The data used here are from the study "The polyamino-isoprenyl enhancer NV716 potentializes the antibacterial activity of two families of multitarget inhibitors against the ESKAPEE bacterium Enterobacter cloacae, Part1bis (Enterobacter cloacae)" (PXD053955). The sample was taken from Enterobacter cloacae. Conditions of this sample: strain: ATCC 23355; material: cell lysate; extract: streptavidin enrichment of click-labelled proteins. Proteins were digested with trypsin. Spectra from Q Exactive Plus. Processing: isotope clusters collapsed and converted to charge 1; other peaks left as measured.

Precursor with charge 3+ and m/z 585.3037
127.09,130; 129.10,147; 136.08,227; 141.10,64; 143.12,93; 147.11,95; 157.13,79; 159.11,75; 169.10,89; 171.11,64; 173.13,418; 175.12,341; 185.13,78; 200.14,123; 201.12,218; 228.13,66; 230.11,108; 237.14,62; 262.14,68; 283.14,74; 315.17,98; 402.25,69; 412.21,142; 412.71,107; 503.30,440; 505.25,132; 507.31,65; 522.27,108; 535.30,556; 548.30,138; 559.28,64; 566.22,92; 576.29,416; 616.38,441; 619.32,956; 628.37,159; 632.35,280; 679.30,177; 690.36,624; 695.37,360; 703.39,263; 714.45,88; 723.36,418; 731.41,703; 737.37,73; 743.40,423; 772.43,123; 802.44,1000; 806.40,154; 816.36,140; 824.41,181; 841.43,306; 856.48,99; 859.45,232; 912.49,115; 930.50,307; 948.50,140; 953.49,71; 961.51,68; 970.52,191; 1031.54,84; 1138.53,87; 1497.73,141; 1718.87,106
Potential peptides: {"GRYQAFTQADLTNLR": "very high"}
Modifications: none; Monoisotopic mass: 1752.8907 Da; Precursor mass error: -0.8 ppm; Explained intensity: 42%; Backbone bonds with an ion: 10 of 14; Measured neutral mass: 1752.889 Da; Order not fixed by the main ion series: G1-Q4, N13-L14
Fragment ions: 175.12 = y1 | 402.25 = y3 | 503.30 = y4 | 616.38 = y5 | 731.41 = y6 | 802.44 = y7 | 930.50 = y8 | 1031.54 = y9 | 505.25 = b4 | 576.29 = b5 | 723.36 = b6 | 824.41 = b7 | 412.71 = b7²⁺ | 1138.53 = b10 | 912.49 = y8-H2O | 806.40 = b7-H2O | 548.30 = a5 | 695.37 = a6 | 136.08 = Imm-Y